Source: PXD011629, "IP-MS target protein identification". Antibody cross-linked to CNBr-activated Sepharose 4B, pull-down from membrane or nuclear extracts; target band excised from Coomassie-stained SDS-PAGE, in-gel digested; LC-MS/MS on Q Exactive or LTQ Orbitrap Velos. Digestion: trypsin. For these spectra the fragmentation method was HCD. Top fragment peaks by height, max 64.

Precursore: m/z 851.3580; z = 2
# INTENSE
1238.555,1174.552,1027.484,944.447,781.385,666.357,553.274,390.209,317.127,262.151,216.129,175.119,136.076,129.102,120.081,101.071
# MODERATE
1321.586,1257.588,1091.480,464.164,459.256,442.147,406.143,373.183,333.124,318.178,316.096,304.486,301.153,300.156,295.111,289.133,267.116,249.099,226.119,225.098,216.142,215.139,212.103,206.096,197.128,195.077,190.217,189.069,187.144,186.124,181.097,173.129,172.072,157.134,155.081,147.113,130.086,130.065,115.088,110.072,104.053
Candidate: MGQM[Oxidation]FM[Oxidation]YDLYQSR
Posterior probability: 95%
Modified residues: oxidation on M4 and oxidation on M6; Formula: C73H108N18O23S3; Calculated monoisotopic mass: 1700.6997 Da; Precursor error: +1.0 ppm; Intensity explained: 68%; Bond coverage: 11 of 12; Measured neutral mass: 1700.701 Da
Annotated peaks: 175.119 = y1 +R | 262.151 = y2 +S | 390.209 = y3 +Q | 553.274 = y4 +Y | 666.357 = y5 +L | 781.385 = y6 +D | 944.447 = y7 +Y | 1091.480 = y8 +M[Oxidation] | 1238.555 = y9 +F | 189.069 = b2 +MG | 317.127 = b3 +Q | 464.164 = b4 +M[Oxidation] | 373.183 = y3-NH3 | 1027.484 = y8-CH4SO | 1174.552 = y9-CH4SO | 1321.586 = y10-CH4SO | 289.133 = a3 | 267.116 = internal M[Oxidation]F-CO | 295.111 = internal M[Oxidation]F | 333.124 = internal GQM[Oxidation] | 442.147 = internal M[Oxidation]FM[Oxidation] | 101.071 = imm. Q | 104.053 = imm. M | 120.081 = imm. F | 136.076 = imm. Y